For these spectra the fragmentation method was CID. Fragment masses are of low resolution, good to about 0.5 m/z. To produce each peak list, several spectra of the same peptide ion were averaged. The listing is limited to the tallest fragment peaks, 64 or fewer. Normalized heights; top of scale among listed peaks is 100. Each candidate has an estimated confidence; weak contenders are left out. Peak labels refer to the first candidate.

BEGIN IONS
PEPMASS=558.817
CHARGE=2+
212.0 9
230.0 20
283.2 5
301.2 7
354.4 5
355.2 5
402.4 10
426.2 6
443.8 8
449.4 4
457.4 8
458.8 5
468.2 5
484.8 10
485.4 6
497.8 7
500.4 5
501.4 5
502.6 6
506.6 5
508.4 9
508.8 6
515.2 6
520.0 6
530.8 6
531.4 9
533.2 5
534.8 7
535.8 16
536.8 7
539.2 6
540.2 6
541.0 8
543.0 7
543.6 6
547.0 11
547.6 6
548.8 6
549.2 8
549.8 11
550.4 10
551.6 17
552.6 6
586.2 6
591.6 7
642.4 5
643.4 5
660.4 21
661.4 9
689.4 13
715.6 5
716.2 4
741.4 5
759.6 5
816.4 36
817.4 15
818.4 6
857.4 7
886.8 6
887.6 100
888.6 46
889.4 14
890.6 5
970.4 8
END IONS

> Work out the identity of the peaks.
y_4 402.4, y_5 +E 531.4, y_6 +E 660.4, y_7 +V 759.6, y_8 +G 816.4, y_9 +A 887.6, y_10++ +K 508.4, b_2 +TK 230.0, b_3 +A 301.2, b_5 +GV 457.4, b_7 +EE 715.6, b_9 +AA 857.4, b_10 +L 970.4, y_6-H2O 642.4, y_6-NH3 643.4, y_7-H2O 741.4, b_2-H2O 212.0, b_3-H2O 283.2, precursor-H2O++ 549.8, y_6 isotope 661.4, y_8 isotope 817.4, y_9 isotope 888.6

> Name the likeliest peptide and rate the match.
TKAGVEEAALK, probability 99%

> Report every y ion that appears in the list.
y4, y5, y6, y7, y8, y9 and y10.